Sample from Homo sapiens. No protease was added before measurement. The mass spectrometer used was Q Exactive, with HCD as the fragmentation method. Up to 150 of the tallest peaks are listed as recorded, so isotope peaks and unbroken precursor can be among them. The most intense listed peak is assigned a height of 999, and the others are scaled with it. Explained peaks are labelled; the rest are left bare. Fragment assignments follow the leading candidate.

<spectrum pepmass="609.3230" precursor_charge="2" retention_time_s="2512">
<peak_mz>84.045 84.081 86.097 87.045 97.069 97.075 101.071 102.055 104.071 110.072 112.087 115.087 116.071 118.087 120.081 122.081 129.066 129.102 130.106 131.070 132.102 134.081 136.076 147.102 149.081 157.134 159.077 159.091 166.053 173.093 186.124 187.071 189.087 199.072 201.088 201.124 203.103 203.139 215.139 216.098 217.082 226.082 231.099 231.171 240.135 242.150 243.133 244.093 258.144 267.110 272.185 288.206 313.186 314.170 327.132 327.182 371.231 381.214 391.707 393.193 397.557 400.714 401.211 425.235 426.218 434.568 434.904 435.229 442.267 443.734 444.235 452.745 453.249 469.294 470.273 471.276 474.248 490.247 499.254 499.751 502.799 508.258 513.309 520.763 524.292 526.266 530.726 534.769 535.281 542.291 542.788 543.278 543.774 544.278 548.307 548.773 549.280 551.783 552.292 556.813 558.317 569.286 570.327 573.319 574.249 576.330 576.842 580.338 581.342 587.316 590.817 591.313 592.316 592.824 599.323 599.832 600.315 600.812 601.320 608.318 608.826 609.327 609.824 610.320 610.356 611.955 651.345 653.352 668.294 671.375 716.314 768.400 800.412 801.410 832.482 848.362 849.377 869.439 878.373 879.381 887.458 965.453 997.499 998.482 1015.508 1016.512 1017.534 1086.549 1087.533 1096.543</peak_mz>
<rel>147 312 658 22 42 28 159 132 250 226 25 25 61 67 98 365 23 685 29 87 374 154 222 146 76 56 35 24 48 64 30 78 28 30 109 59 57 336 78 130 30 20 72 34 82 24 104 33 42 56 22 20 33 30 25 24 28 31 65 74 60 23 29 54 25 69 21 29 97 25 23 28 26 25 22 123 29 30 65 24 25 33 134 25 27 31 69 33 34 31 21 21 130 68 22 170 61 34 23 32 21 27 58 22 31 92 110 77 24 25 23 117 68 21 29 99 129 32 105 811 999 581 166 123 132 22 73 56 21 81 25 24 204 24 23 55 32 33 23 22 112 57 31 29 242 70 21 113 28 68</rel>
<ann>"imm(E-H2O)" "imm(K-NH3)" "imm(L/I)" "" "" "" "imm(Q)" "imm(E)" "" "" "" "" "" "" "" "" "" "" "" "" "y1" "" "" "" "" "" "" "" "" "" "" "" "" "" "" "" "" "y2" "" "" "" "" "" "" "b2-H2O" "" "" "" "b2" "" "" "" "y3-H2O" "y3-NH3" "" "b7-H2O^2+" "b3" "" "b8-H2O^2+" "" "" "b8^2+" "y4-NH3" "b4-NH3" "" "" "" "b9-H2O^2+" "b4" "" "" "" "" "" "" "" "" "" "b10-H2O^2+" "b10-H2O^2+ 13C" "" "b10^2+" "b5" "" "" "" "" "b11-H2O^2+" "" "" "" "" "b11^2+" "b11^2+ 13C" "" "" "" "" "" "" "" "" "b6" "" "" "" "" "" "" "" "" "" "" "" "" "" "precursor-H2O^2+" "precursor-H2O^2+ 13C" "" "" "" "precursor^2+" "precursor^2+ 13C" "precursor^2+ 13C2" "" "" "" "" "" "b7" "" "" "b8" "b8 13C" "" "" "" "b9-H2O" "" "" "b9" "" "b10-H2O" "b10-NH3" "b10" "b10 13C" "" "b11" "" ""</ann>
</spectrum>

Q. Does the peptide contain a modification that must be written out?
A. No, none to report.

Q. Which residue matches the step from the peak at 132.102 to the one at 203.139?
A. The residue mass of alanine (A) is 71.037, which matches the gap of 71.037.

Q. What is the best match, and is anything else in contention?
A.
1. KELAAGTESQAL: 99%

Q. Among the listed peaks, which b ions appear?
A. b2, b3, b4, b5, b6, b7, b8, b9, b10 and b11.

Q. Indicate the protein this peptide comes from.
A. Kinetochore-associated protein NSL1 homolog (NSL1, Q96IY1), residues 16 to 27.